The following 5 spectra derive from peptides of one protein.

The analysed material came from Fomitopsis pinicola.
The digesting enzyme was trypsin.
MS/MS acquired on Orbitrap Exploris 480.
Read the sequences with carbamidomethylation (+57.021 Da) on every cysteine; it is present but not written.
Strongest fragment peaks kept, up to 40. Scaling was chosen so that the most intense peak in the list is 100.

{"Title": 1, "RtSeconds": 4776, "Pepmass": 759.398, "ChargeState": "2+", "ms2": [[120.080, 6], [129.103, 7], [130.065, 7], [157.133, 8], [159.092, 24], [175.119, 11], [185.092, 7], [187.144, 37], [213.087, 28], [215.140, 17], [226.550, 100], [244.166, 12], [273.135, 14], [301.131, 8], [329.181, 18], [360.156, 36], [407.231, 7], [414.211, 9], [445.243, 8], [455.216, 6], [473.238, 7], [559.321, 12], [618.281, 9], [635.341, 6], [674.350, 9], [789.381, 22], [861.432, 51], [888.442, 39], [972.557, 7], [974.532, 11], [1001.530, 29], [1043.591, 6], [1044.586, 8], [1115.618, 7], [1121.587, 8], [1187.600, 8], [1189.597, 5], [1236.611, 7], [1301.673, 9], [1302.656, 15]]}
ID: LAPDFLPEVEYPK (confident)
Assignments: 120.080 [immonium F] | 129.103 [y1-H2O+] | 157.133 [a2+] | 244.166 [y2+] | 407.231 [y3+] | 635.341 [y5+] | 861.432 [y7+] | 974.532 [y8+] | 1121.587 [y9+] | 1236.611 [y10+]
Probably mixed in: TINWLVDDAEIAR [z=2] - 175.119 [y1+] | 215.140 [b2+] | 329.181 [b3+] | 559.321 [y5+] | 674.350 [y6+] | 888.442 [y8+] | 1001.530 [y9+] | 1187.600 [y10+]

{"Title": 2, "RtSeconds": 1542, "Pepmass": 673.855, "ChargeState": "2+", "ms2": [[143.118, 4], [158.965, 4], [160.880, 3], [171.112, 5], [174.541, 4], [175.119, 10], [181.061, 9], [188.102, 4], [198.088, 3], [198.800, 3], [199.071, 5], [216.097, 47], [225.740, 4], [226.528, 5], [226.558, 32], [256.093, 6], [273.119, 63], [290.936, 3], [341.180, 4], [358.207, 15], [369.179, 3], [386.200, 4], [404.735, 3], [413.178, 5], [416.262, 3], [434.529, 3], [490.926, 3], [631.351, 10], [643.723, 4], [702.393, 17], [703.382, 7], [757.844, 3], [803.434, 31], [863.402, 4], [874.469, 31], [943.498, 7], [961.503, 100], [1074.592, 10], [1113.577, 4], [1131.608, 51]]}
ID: SQGISATASQQLR (confident)
Assignments: 143.118 [GI-CO internal] | 171.112 [GI internal] | 175.119 [y1+] | 188.102 [a2+] | 198.088 [b2-H2O+] | 199.071 [b2-NH3+] | 216.097 [b2+] | 256.093 [b3-NH3+] | 273.119 [b3+] | 358.207 [a4+] | 369.179 [b4-NH3+] | 386.200 [b4+] | 416.262 [y3+] | 631.351 [y5+] | 702.393 [y6+] | 803.434 [y7+] | 874.469 [y8+] | 943.498 [y9-H2O+] | 961.503 [y9+] | 1074.592 [y10+] | 1131.608 [y11+]

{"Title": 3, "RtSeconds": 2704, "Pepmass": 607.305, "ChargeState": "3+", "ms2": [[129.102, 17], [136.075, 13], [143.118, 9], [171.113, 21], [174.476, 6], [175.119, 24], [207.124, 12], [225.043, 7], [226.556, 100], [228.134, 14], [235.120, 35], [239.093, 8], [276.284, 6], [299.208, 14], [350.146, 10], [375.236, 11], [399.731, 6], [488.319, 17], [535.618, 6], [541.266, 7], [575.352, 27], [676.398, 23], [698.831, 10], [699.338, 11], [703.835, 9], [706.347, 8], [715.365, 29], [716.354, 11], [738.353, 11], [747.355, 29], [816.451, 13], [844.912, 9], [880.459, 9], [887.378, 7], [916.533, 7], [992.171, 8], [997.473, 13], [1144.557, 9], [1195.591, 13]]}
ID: LGGVPHDTYGM[Oxidation]TSLSIR (confident)
Assignments: 136.075 [immonium Y] | 143.118 [a2+] | 171.113 [b2+] | 175.119 [y1+] | 207.124 [PH-CO internal] | 228.134 [b3+] | 235.120 [PH internal] | 350.146 [PHD internal] | 375.236 [y3+] | 488.319 [y4+] | 575.352 [y5+] | 676.398 [y6+] | 698.831 [y12++] | 699.338 [y12++ iso1] | 738.353 [y13-H2O++] | 747.355 [y13++] | 844.912 [y16-H2O++] | 880.459 [y8+] | 997.473 [b10+] | 1144.557 [y10+] | 1195.591 [y11-CH4SO+]

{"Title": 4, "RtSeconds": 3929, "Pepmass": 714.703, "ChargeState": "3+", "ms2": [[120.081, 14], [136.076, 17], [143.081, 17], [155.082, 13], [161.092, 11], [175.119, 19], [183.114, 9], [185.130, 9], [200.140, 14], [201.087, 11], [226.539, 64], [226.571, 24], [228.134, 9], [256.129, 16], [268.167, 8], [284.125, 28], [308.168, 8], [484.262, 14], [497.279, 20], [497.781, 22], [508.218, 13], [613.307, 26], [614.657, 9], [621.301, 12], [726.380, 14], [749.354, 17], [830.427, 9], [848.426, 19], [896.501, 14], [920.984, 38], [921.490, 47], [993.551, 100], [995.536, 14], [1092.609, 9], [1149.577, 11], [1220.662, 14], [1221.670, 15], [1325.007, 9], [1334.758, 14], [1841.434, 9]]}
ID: [Acetyl]-ASTPTDGHLQVPGLLEATHR (confident)
Assignments: 155.082 [PG internal] | 175.119 [y1+] | 200.140 [QV-CO internal] | 201.087 [b2+] | 228.134 [QV internal] | 268.167 [PGL internal] | 284.125 [b3-H2O+] | 484.262 [y4+] | 497.279 [y9++] | 497.781 [y9++ iso1] | 508.218 [PTDGH internal] | 613.307 [y5+] | 621.301 [PTDGHL internal] | 726.380 [y6+] | 896.501 [y8+] | 920.984 [y17++] | 921.490 [y17++ iso1] | 993.551 [y9+] | 1092.609 [y10+] | 1220.662 [y11+] | 1221.670 [y11+ iso1]

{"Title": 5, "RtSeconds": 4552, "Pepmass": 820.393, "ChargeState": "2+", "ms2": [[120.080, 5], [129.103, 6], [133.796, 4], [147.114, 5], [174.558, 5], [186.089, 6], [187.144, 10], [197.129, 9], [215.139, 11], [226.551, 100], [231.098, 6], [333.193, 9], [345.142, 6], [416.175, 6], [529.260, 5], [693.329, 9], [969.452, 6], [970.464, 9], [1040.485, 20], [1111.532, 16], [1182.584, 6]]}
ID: ITENAAAEFSCIWK (confident)
Assignments: 120.080 [immonium F] | 129.103 [y1-H2O+] | 147.114 [y1+] | 186.089 [NA internal] | 187.144 [a2+] | 197.129 [b2-H2O+] | 215.139 [b2+] | 231.098 [TE internal] | 333.193 [y2+] | 345.142 [TEN internal] | 529.260 [b5+] | 693.329 [y5+] | 969.452 [y7+] | 1040.485 [y8+] | 1111.532 [y9+] | 1182.584 [y10+]

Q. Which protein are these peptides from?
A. NAD-specific glutamate dehydrogenase (FOMPIDRAFT_1023833, S8E6H1, Fomitopsis schrenkii).

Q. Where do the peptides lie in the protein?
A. ASTPTDGHLQVPGLLEATHR (2-21), SQGISATASQQLR (164-176), LAPDFLPEVEYPK (492-504), LGGVPHDTYGMTSLSIR (662-678), ITENAAAEFSCIWK (907-920).

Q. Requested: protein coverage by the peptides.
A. 8% coverage, from 77 of 1025 residues.